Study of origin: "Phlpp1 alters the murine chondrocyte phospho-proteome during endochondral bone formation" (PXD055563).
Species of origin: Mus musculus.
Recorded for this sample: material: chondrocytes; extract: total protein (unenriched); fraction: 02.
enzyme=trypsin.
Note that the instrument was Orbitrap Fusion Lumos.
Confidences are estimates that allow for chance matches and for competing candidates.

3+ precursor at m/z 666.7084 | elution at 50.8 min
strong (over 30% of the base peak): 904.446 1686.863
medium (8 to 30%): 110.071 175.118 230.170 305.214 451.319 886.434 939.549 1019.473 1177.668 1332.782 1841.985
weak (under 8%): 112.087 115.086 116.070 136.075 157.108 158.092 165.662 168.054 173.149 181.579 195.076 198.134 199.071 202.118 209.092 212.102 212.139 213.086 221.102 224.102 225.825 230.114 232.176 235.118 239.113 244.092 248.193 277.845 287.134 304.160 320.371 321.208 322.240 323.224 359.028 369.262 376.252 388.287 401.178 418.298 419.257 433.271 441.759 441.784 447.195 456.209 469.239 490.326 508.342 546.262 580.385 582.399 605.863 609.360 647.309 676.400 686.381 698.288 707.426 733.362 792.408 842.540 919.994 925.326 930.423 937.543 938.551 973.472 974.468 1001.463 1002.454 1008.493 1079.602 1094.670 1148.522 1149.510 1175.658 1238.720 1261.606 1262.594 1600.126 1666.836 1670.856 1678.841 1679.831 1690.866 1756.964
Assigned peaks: 112.087: imm R-NH3, 157.108: y1-H2O, 158.092: y1-NH3, 175.118: y1, 287.134: y2-NH3, 304.160: y2, 305.214: intact tag, 369.262: b1++, 401.178: y3-NH3, 490.326: b3++, 546.262: y4, 647.309: y5, 676.400: b7++, 886.434: y8-H2O, 904.446: y8, 1001.463: y9-H2O, 1002.454: y9-NH3, 1019.473: y9, 1094.670: b4, 1148.522: y10, 1238.720: b6, 1261.606: y11
ID: [+304.2071]-K[+304.2071]LEN[+0.9840]GSITQNER, very high
Mass error: -0.2 ppm
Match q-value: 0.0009
Species: Mus musculus
Order not fixed by the main ion series: G5-S6, Q9-N10